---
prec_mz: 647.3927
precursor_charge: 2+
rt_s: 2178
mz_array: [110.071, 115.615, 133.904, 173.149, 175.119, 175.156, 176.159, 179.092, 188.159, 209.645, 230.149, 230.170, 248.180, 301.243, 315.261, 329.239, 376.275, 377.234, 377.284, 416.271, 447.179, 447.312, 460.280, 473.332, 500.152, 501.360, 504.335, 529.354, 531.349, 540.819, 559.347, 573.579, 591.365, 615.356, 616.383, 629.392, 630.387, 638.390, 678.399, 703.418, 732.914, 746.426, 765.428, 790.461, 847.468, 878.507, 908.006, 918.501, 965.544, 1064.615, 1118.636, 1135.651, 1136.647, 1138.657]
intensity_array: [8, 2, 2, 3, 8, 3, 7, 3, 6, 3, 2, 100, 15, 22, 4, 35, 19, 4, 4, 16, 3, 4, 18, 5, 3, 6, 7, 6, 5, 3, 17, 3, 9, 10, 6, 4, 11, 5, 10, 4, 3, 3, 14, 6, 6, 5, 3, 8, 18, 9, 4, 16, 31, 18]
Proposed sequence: [+229.1629]-VSLSSSGAK[+229.1629] (near certain)
Modifications: a TMT 6/10/11-plex tag on the N-terminus and a TMT 6/10/11-plex tag on K9; Calculated mass: 1292.7706 Da; Precursor error: +0.2 ppm; Backbone bonds with an ion: 8 of 8; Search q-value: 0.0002; Precursor neutral mass: 1292.771 Da
Ions assigned:
| m/z | ion |
|---|---|
| 230.170 | whole tag |
| 301.243 | a1 |
| 329.239 | b1 |
| 376.275 | y1 |
| 416.271 | b2 |
| 447.312 | y2 |
| 501.360 | a3 |
| 504.335 | y3 |
| 529.354 | b3 |
| 591.365 | y4 |
| 616.383 | b4 |
| 638.390 | precursor-H2O^2 |
| 678.399 | y5 |
| 703.418 | b5 |
| 765.428 | y6 |
| 790.461 | b6 |
| 847.468 | b7 |
| 878.507 | y7 |
| 918.501 | b8 |
| 965.544 | y8 |

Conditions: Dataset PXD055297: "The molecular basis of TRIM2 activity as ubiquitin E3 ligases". Species listed for the study: Homo sapiens and Mus musculus. Conditions of this sample: method: TMT isobaric labelling, high pH reversed-phase fractionation, nanoLC-MS/MS DDA; fraction: fraction 3. Digestion: trypsin. MS/MS fragmentation: HCD.